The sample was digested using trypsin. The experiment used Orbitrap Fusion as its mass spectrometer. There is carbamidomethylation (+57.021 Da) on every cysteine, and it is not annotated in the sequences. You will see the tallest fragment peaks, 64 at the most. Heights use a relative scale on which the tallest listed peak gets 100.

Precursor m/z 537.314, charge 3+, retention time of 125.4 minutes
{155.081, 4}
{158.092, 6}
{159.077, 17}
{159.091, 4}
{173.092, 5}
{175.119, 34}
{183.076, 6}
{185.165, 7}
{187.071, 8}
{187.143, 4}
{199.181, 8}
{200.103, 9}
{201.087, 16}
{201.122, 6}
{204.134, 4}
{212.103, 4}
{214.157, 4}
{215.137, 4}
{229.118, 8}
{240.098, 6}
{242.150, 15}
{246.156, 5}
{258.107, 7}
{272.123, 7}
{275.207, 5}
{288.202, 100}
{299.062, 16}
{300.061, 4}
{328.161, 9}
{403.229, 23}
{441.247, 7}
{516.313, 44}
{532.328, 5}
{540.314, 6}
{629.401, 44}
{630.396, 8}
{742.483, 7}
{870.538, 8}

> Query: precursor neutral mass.
That works out to 1608.920 Da: (m/z − 1.00728) × 3.

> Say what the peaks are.
175.119 (y1), 288.202 (y2), 403.229 (y3), 516.313 (y4), 629.401 (y5), 742.483 (y6), 870.538 (y8), 200.103 (b2), 328.161 (b3), 441.247 (b4), 540.314 (b5), 158.092 (y1-NH3), 183.076 (b2-NH3), 159.077 (EG-CO internal), 173.092 (AE-CO internal), 187.071 (EG internal), 201.087 (AE internal), 201.122 (LD-CO internal), 229.118 (LD internal), 240.098 (AEG-H2O internal), 242.150 (QL internal), 258.107 (AEG internal)

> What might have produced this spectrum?
AQQLVAEGALLLDLR
P(correct): 0.99

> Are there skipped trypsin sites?
It has none.